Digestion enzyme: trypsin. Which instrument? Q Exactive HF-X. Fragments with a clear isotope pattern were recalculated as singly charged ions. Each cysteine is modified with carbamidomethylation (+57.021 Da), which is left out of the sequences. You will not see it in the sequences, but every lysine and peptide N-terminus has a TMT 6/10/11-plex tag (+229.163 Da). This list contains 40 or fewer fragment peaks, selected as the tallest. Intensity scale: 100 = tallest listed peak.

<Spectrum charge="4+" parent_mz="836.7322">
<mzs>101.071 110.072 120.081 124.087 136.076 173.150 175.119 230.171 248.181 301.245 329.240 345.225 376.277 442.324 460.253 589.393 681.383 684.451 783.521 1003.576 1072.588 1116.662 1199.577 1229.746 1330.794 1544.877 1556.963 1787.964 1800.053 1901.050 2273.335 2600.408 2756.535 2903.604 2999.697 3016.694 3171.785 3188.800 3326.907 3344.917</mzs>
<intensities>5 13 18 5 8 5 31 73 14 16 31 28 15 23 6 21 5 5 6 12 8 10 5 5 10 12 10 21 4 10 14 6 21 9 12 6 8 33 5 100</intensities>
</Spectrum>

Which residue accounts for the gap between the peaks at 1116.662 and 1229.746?
Gap: 113.084 | Match: leucine or isoleucine (L/I) | Residue mass: 113.084

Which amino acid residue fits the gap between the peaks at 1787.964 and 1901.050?
The gap equals 113.086 and corresponds to leucine or isoleucine (L/I), which has a residue mass of 113.084.

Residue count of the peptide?
The peptide is 24 residues long.

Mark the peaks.
intact tag (230.171), b1+ (329.240), y1+ (175.119), y3+ (345.225), b2+ (442.324), b12+ (1787.964), b3+ (589.393), imm. F (120.081), a1+ (301.245), b21+ (2999.697), y7+ (1003.576), b10+ (1544.877), y12+ (1556.963), y10+ (1330.794), y8+ (1116.662), b13+ (1901.050), b8+ (1072.588), y4+ (460.253), y9+ (1229.746), imm. Q (101.071), y14+ (1800.053)

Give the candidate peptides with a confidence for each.
  VIFPAAEDKDQDLITIIGKEDAVR (prob. 0.99)

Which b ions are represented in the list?
b1, b2, b3, b8, b10, b12, b13 and b21.

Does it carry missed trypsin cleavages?
2 skipped, after K9 and K19.

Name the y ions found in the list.
y1, y3, y4, y7, y8, y9, y10, y12 and y14.